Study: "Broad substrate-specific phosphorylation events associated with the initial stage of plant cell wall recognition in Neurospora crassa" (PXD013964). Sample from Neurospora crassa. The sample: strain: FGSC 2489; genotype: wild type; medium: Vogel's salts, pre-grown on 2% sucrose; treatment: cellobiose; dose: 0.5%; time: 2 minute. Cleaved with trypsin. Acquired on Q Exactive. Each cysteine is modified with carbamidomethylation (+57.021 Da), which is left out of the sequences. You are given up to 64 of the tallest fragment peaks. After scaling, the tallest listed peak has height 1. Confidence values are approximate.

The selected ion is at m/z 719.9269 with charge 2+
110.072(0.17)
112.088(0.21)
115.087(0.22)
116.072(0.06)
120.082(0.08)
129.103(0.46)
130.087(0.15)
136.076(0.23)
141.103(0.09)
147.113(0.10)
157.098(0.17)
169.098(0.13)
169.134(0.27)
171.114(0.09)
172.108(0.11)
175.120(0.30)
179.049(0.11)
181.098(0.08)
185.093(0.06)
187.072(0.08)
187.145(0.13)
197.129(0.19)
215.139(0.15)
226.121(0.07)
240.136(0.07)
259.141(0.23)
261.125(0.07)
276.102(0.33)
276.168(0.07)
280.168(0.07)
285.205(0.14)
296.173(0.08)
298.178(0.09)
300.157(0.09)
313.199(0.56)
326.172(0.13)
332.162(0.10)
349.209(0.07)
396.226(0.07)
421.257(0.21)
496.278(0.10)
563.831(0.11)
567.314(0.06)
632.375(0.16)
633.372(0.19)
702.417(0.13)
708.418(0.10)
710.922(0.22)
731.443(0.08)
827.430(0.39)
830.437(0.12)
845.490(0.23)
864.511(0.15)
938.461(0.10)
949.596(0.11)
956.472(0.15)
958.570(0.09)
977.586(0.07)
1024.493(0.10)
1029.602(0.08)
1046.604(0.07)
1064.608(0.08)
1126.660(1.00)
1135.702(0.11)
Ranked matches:
1. GVRPAINVGLSVSR[+14.0157]: likely
Explained peaks: 112.088 -> immonium R-NH3; 129.103 -> a2; 141.103 -> PA-CO internal; 157.098 -> b2; 169.098 -> PA internal; 171.114 -> GL internal; 172.108 -> y1-NH3; 259.141 -> y2-NH3; 276.168 -> y2; 285.205 -> a3; 296.173 -> b3-NH3; 313.199 -> b3; 396.226 -> PAIN internal; 563.831 -> y11^2; 632.375 -> y6; 633.372 -> y12-NH3^2; 708.418 -> b7; 710.922 -> precursor-H2O^2; 731.443 -> y7; 845.490 -> y8; 864.511 -> b9; 949.596 -> a10; 958.570 -> y9; 977.586 -> b10; 1029.602 -> y10; 1046.604 -> b11-H2O; 1064.608 -> b11; 1126.660 -> y11